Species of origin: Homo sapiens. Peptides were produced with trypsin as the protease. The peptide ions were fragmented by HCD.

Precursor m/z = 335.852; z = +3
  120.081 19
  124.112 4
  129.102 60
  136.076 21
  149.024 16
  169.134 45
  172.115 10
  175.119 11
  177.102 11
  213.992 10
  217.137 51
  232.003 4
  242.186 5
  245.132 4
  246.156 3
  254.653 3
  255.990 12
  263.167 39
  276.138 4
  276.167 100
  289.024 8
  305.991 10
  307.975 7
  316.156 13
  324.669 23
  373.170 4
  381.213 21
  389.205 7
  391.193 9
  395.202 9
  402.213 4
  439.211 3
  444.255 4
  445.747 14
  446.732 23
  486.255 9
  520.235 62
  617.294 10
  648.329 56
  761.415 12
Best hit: LMLKEDTR - secure, 99%
Cleavages seen: 7 of 7
From protein: Uncharacterized protein C3orf20 (C3orf20, Q8ND61)
Precursor neutral mass: 1004.534 Da
Order not fixed by the main ion series: none
Peak identities: 175.119 y1+ +R | 276.167 y2+ +T | 391.193 y3+ +D | 520.235 y4+ +E | 648.329 y5+ +K | 324.669 y5++ | 761.415 y6+ +L | 381.213 y6++ | 446.732 y7++ +M | 245.132 b2+ +LM | 316.156 y5-NH3++ | 217.137 a2+ | 242.186 internal LK | 373.170 internal KED | 486.255 internal LKED